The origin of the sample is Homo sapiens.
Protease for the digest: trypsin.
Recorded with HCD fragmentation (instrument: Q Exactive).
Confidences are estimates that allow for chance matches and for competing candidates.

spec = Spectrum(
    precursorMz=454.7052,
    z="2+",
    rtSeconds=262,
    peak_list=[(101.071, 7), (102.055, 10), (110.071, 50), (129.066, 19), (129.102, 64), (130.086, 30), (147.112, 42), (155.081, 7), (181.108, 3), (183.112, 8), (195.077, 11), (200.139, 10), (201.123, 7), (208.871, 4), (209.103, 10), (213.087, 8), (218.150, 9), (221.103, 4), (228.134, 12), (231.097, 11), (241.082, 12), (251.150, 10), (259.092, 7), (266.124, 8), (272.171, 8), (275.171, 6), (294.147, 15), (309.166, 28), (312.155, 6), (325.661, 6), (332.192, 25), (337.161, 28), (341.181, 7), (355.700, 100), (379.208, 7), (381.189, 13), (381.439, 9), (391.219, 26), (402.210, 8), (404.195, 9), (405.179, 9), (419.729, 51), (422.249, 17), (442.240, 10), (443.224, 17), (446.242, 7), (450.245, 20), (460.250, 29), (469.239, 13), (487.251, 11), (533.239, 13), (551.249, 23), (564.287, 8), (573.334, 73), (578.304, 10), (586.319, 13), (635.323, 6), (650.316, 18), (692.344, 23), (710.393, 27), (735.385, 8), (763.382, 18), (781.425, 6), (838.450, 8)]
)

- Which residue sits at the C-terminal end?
  That is lysine (K).

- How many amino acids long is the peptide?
  The peptide has 7 residues.

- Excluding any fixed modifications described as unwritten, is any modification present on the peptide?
  Yes, list oxidation on M6.

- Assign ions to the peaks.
  101.071 (imm Q); 102.055 (a1); 129.102 (y1-H2O); 130.086 (y1-NH3); 147.112 (y1); 231.097 (a2); 241.082 (b2-H2O); 259.092 (b2); 294.147 (y2); 325.661 (y5 2+); 404.195 (y3-H2O); 405.179 (y3-NH3); 487.251 (y4-CH4SO); 533.239 (y4-H2O); 551.249 (y4); 586.319 (y5-CH4SO); 650.316 (y5)

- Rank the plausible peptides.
  EEVEQM(+15.99)K
Est. probability: 95%
Probably co-isolated: AGAHLQGGAK, 2+, precursor 455.25. Ions: 129.066 (b2); 218.150 (y2); 275.171 (y3); 332.192 (y4); 337.161 (b4); 450.245 (b5); 460.250 (y5); 573.334 (y6); 578.304 (b6); 635.323 (b7); 692.344 (b8); 710.393 (y7); 763.382 (b9); 781.425 (y8); 838.450 (y9)